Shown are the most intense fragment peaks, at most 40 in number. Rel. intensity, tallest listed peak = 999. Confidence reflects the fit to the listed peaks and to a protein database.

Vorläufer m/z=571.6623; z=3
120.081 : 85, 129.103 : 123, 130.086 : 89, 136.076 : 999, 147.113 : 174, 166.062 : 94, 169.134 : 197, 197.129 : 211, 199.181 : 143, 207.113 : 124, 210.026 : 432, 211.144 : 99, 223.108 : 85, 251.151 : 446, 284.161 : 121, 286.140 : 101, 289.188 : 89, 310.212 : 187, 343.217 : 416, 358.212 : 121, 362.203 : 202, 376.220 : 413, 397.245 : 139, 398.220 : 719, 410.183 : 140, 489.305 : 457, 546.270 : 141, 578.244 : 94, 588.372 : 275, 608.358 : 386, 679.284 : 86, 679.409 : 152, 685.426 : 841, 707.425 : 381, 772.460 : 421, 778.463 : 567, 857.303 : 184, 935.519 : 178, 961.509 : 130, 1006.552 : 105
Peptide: IHFPLVAYSPVISAAK (0.99)
Calculated mass: 1711.9661 Da | Mass error: -0.6 ppm | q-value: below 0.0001 | Protein: Tubulin alpha chain (TUB1, Q5I2J3) | Location: 265-280 | Species: Gibberella zeae
Fragment annotation: 120.08 (imm F), 129.10 (y1-H2O), 130.09 (y1-NH3), 136.08 (imm Y), 147.11 (y1), 169.13 (int. PV-CO), 197.13 (int. PV), 211.14 (int. PL), 251.15 (b2), 284.16 (int. SPV), 289.19 (y3), 310.21 (int. PLV), 343.22 (y7^2), 358.21 (y4-H2O), 376.22 (y4), 397.25 (int. SPVI), 398.22 (b3), 489.31 (y5), 588.37 (y6), 608.36 (b5), 685.43 (y7), 707.43 (b6), 772.46 (y8), 778.46 (b7), 935.52 (y9), 1006.55 (y10)

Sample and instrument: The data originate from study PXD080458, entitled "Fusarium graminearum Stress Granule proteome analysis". organism=Fusarium graminearum. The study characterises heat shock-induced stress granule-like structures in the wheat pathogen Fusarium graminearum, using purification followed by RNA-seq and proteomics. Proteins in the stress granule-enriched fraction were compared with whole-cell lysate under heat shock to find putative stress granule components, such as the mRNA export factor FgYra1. Recorded for this sample: extract: stress granule-enriched fraction. The protease here was trypsin. MS used: Q Exactive.